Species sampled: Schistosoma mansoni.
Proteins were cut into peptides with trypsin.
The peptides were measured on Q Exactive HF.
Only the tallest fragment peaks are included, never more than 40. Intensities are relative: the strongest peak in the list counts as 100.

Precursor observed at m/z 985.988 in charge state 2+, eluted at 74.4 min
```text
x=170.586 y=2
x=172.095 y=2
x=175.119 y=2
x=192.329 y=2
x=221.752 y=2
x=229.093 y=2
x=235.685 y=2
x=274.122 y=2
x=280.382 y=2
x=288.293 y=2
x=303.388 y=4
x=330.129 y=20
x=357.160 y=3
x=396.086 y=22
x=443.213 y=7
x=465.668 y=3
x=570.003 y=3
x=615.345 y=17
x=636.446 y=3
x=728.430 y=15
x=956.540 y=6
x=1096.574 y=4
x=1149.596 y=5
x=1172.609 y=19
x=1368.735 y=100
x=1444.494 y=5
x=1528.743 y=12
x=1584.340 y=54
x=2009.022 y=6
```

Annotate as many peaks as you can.
175.119: y1 +R
615.345: y5
728.430: y6 +I
956.540: y8 +ID
1172.609: y10 +SE
1368.735: y12 +PV
330.129: b3 +DDV
443.213: b4 +L
274.122: internal LC(+57.02)
357.160: internal C(+57.02)PV

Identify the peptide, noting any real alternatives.
DDVLC(+57.02)PVSEIDIPETLR [very strong, 99%]

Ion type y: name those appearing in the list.
y1, y5, y6, y8, y10 and y12.

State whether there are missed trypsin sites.
No missed sites.

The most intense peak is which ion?
Ion y12 is the peak at m/z 1368.735: the last 12 residues (PVSEIDIPETLR), charge 1+.

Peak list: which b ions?
b3 and b4.